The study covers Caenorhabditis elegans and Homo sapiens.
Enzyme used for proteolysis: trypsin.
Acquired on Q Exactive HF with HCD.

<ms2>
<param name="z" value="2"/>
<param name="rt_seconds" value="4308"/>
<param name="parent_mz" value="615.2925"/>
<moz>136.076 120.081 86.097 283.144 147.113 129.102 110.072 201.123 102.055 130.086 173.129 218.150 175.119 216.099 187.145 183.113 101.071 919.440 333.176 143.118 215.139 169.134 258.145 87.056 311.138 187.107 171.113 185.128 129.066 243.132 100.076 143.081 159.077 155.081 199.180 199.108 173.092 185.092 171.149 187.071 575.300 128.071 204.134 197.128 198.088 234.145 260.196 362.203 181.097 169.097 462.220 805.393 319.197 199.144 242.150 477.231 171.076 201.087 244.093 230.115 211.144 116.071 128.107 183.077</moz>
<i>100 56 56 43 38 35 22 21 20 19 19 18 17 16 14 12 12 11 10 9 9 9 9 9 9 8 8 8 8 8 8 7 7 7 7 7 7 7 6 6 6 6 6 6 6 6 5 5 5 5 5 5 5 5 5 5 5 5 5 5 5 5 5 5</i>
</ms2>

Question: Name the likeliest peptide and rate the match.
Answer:
- YFNTELEDAK (99%)

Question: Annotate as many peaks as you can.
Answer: 136.076 immonium Y, 120.081 immonium F, 86.097 immonium L/I, 283.144 a2, 147.113 y1, 129.102 y1-18, 201.123 y2-17, 102.055 immonium E, 130.086 y1-17, 218.150 y2, 216.099 internal NT, 919.440 y8, 333.176 y3, 215.139 internal EL-28, 87.056 immonium N, 311.138 b2, 243.132 internal EL, 159.077 internal DA-28, 187.071 internal DA, 575.300 y5, 198.088 internal NT-18, 462.220 y4, 805.393 y7